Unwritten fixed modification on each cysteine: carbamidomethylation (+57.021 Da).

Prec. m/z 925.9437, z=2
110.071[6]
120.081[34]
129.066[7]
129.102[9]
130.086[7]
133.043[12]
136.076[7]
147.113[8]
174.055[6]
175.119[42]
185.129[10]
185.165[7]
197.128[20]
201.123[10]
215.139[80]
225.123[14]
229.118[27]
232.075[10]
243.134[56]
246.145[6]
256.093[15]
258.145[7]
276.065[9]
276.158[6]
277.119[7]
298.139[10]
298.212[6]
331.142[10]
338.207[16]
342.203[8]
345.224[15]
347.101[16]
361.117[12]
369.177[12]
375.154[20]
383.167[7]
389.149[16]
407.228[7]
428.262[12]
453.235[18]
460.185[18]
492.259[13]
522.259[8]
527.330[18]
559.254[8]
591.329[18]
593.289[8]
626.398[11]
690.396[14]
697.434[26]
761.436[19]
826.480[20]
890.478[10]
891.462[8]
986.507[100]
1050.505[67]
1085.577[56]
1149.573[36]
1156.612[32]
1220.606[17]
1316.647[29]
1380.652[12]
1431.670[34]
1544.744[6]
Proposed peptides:
1. EILDCAVCEAVVM(+15.99)AVR: near certain, 99%
Modified residues: oxidation on M13 | Molecular formula: C76H131N21O26S3 | Matched intensity: 73% | Backbone bonds with an ion: 12 of 15 | Observed mass: 1849.873 Da
Fragment ions:
immonium C(cam): 133.043
y1: 175.119
a2: 215.139
b2-H2O: 225.123
b2: 243.134
int. CAV: 331.142
b3-H2O: 338.207
int. ILD: 342.203
y3: 345.224
int. DCA: 347.101
int. CEA: 361.117
int. LDC: 389.149
y4-CH4SO: 428.262
b4-H2O: 453.235
int. LDCA: 460.185
y4: 492.259
y5-CH4SO: 527.330
y5: 591.329
y6-CH4SO: 626.398
y6: 690.396
y7-CH4SO: 697.434
y7: 761.436
y8-CH4SO: 826.480
y8: 890.478
y9-CH4SO: 986.507
y9: 1050.505
y10-CH4SO: 1085.577
y10: 1149.573
y11-CH4SO: 1156.612
y11: 1220.606
y12-CH4SO: 1316.647
y12: 1380.652
y13-CH4SO: 1431.670

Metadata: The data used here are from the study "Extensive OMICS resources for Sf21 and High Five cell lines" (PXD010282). The study covers Spodoptera frugiperda and Trichoplusia ni. Sample conditions: strain: Sf21; material: cells; extract: tryptic peptides, high pH reversed-phase prefractionated; method: MaxQuant Andromeda peak list, HCD FTMS. The sample was digested using trypsin. The peak lists were processed by MaxQuant, which moves fragments of known charge to their 1+ m/z.